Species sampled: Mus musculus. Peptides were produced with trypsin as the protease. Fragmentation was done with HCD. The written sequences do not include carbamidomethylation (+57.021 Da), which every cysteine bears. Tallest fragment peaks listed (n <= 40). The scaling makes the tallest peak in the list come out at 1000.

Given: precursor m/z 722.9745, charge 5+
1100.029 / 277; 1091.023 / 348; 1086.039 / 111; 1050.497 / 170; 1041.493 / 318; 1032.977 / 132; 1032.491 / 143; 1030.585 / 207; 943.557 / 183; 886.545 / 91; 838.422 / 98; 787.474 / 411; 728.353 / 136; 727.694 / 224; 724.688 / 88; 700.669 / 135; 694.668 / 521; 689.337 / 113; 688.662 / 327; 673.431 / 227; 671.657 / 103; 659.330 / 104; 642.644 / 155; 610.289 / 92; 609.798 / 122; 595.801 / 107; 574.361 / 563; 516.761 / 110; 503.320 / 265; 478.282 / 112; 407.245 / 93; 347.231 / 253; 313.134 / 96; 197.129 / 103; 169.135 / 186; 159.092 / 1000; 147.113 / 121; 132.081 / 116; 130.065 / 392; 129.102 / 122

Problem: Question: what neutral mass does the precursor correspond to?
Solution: The calculation (m/z − 1.00728) × 5 returns 3609.836 Da.

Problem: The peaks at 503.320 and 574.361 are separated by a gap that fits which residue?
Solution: Peak-to-peak difference 71.041; matches alanine (A), residue mass 71.037.

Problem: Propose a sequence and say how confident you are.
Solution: LGVHALSCHGWVLGEHGDSSVPVWSGVNVAGVSLK (0.99)

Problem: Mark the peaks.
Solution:
mz,ion
129.102,y1-H2O
147.113,y1
159.092,immonium W
169.135,internal VP-CO
197.129,internal VP
347.231,y3
407.245,b4
478.282,b5
503.320,y5
516.761,b10++
574.361,y6
609.798,b11++
642.644,b18+++
659.330,b12++
671.657,b19+++
673.431,y7
700.669,b20+++
727.694,y22+++
787.474,y8
838.422,b8
886.545,y9
943.557,y10
1030.585,y11
1032.491,b10
1041.493,b20-H2O++
1050.497,b20++
1091.023,b21-H2O++
1100.029,b21++

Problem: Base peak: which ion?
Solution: m/z 159.092 corresponds to immonium W, i.e. the immonium ion of tryptophan.